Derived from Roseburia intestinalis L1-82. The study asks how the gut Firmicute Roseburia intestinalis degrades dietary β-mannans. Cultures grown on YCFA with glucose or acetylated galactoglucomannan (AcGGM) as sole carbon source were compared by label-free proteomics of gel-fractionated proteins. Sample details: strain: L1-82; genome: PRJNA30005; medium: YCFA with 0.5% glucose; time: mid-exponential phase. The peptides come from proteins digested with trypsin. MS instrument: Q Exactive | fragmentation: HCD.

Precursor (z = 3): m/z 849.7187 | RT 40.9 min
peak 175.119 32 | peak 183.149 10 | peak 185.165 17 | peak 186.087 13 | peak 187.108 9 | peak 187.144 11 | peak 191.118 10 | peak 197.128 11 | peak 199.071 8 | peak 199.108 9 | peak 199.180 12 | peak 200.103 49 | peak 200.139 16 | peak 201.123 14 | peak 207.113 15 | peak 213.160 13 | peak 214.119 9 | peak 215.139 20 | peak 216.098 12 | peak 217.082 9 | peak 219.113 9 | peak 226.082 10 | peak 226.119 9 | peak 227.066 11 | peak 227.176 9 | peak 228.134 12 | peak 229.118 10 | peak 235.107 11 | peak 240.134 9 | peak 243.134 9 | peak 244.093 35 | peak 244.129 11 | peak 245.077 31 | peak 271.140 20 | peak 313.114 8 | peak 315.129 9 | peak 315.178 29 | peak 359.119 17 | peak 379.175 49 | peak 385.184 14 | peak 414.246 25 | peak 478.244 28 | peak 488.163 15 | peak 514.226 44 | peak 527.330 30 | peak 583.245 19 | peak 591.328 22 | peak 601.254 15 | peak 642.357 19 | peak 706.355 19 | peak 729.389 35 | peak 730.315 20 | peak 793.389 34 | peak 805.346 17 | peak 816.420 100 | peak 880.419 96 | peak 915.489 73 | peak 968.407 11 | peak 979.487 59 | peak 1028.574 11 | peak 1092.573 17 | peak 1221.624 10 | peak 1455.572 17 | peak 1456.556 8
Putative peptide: [Carbamidomethyl]-AAANESFGYNEDEIVSSDIVGM[Oxidation]R (75%)
Peaks accounted for:
y8-CH4SO	816.420
y8	880.419
y9-CH4SO	915.489
y9	979.487
y3	379.175
b2	200.103
b5	514.226
y7-CH4SO	729.389
internal NE	244.093
y7	793.389
y1	175.119
internal ED	245.077
y5-CH4SO	527.330
y3-CH4SO	315.178
y4	478.244
y4-CH4SO	414.246
y5	591.328
internal EI-CO	215.139
b3	271.140
b7-H2O	730.315
y6-CH4SO	642.357
y6	706.355
b6-H2O	583.245
internal IV-CO	185.165
b13	1455.572
y10	1092.573
b8	805.346
internal NED	359.119
internal SF-CO	207.113
b6	601.254
internal NEDE	488.163
internal DI-CO	201.123
b4	385.184
internal AN	186.087
internal IV	213.160
internal NE-CO	216.098
y10-CH4SO	1028.574
internal SF	235.107
b9	968.407
internal ED-H2O	227.066
y11	1221.624
internal DI	229.118
internal NE-H2O	226.082
internal VS	187.108
internal ES	217.082
internal ANE	315.129
internal EI	243.134
internal ES-H2O	199.071